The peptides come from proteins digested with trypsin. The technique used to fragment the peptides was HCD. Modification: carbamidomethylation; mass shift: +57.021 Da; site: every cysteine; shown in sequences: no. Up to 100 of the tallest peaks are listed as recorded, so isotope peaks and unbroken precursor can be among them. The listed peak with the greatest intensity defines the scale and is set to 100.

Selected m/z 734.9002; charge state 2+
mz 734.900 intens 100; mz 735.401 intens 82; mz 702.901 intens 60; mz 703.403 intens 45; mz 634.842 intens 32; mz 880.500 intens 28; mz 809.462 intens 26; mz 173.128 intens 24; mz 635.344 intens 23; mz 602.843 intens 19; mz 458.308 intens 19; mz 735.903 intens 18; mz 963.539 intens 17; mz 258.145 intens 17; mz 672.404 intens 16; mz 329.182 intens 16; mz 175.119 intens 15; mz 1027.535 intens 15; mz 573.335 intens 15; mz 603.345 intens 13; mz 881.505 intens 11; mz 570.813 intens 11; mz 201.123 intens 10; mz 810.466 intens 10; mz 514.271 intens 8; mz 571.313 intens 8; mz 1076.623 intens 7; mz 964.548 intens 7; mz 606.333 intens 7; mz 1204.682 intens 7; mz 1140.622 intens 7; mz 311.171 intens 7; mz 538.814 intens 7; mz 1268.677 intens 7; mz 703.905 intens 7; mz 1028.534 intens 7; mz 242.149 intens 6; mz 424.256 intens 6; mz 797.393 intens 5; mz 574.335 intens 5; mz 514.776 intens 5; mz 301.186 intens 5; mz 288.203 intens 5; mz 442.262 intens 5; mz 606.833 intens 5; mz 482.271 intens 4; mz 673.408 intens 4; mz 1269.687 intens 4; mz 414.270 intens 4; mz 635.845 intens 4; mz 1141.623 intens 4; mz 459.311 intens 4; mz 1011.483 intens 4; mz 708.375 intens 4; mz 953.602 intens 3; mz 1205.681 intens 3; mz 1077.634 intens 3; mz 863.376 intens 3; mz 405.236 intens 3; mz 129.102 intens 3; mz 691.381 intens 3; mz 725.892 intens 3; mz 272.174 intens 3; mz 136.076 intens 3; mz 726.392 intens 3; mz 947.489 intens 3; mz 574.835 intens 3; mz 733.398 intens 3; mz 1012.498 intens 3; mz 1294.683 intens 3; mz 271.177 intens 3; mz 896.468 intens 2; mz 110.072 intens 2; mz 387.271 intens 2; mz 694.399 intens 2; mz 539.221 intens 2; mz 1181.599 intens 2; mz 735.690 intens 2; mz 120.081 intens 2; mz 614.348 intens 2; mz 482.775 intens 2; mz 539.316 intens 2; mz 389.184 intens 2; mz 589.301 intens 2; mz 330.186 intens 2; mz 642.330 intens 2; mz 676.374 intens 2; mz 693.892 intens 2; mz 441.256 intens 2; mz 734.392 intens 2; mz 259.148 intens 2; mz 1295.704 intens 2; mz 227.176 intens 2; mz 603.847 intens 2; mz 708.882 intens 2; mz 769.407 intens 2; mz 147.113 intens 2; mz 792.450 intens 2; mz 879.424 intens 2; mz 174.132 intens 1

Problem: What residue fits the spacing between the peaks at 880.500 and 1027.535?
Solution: A residue mass of 147.035, that of methionine (M) with oxidation, matches the observed gap of 147.035.

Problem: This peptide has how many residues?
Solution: The peptide has 14 residues.

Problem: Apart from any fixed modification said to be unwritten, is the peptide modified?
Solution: Yep: oxidation on M6.

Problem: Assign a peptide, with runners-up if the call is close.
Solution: {"SIGALM[Oxidation]AHVDAVIR": "99%"}

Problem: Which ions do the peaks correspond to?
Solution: 110.072 -> Imm-H; 173.128 -> a2; 174.132 -> a2 isotope; 175.119 -> y1; 201.123 -> b2; 242.149 -> internal IGA; 258.145 -> b3; 259.148 -> b3 isotope; 271.177 -> y2-NH3; 288.203 -> y2; 301.186 -> a4; 311.171 -> b4-H2O; 329.182 -> b4; 330.186 -> b4 isotope; 387.271 -> y3; 389.184 -> internal GALM[Oxidation]; 405.236 -> y7²⁺; 414.270 -> a5; 424.256 -> b5-H2O; 442.262 -> b5; 458.308 -> y4; 459.311 -> y4 isotope; 482.271 -> y9-CH4SO²⁺; 482.775 -> y9-CH4SO²⁺ isotope; 514.271 -> y9²⁺; 514.776 -> y9²⁺ isotope; 538.814 -> y10-CH4SO²⁺; 539.316 -> y10-CH4SO²⁺ isotope; 570.813 -> y10²⁺; 571.313 -> y10²⁺ isotope; 573.335 -> y5; 574.335 -> y11-CH4SO²⁺; 574.835 -> y11-CH4SO²⁺ isotope; 589.301 -> b6; 602.843 -> y12-CH4SO²⁺; 603.345 -> y12-CH4SO²⁺ isotope; 603.847 -> y12-CH4SO²⁺ 2nd isotope; 606.333 -> y11²⁺; 606.833 -> y11²⁺ isotope; 634.842 -> y12²⁺; 635.344 -> y12²⁺ isotope; 635.845 -> y12²⁺ 2nd isotope; 642.330 -> b7-H2O; 672.404 -> y6; 673.408 -> y6 isotope; 691.381 -> y13²⁺; 702.901 -> precursor-CH4SO²⁺; 703.403 -> precursor-CH4SO²⁺ isotope; 703.905 -> precursor-CH4SO²⁺ 2nd isotope; 725.892 -> precursor-H2O²⁺; 726.392 -> precursor-H2O²⁺ isotope; 733.398 -> b8-CH4SO; 734.900 -> precursor²⁺; 735.401 -> precursor²⁺ isotope; 735.903 -> precursor²⁺ 2nd isotope; 769.407 -> a8; 797.393 -> b8; 809.462 -> y7; 810.466 -> y7 isotope; 880.500 -> y8; 881.505 -> y8 isotope; 896.468 -> b9; 947.489 -> b10-CH4SO; 963.539 -> y9-CH4SO; 964.548 -> y9-CH4SO isotope; 1011.483 -> b10; 1027.535 -> y9; 1028.534 -> y9 isotope; 1076.623 -> y10-CH4SO; 1077.634 -> y10-CH4SO isotope; 1140.622 -> y10; 1141.623 -> y10 isotope; 1181.599 -> b12; 1204.682 -> y12-CH4SO; 1205.681 -> y12-CH4SO isotope; 1268.677 -> y12; 1269.687 -> y12 isotope; 1294.683 -> b13